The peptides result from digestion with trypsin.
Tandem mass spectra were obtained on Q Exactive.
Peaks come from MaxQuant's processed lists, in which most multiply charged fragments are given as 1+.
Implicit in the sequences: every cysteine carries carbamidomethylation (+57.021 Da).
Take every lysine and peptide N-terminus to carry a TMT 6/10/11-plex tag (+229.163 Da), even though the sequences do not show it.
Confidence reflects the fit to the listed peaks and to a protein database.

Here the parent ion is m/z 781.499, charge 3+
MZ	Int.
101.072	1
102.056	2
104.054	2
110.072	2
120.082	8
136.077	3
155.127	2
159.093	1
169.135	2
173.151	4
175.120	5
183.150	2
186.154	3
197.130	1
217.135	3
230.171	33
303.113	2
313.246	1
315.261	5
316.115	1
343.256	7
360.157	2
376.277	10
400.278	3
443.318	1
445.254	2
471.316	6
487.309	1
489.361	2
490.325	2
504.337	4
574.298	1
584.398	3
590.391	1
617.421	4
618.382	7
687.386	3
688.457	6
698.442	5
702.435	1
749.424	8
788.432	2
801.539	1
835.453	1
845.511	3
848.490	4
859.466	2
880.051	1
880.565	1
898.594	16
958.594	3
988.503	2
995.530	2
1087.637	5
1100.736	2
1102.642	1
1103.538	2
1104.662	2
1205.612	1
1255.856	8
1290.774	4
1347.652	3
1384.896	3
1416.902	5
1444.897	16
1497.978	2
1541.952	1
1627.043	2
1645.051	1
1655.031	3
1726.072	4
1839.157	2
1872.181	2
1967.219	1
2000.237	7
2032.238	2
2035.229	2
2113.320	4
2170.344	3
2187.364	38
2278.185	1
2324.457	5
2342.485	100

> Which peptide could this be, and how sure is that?
IGALNFLEKPIALQK (confidence 0.99)

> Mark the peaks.
  101.072 Q immonium
  102.056 E immonium
  120.082 F immonium
  230.171 intact tag
  315.261 a1
  343.256 b1
  376.277 y1
  400.278 b2
  443.318 a3
  471.316 b3
  487.309 y2-NH3
  504.337 y2
  584.398 b4
  617.421 y3
  688.457 y4
  698.442 b5
  801.539 y5
  845.511 b6
  880.051 y11++
  898.594 y6
  958.594 b7
  1087.637 b8
  1255.856 y7
  1384.896 y8
  1416.902 a9
  1444.897 b9
  1497.978 y9
  1541.952 b10
  1627.043 y10-H2O
  1645.051 y10
  1655.031 b11
  1726.072 b12
  1839.157 b13
  1872.181 y12
  1967.219 b14
  2000.237 y14
  2342.485 precursor

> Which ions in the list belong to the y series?
y1, y2, y3, y4, y5, y6, y7, y8, y9, y10, y11, y12 and y14.

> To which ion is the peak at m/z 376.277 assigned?
It is y1 at m/z 376.277: the last residue (K), charge 1+.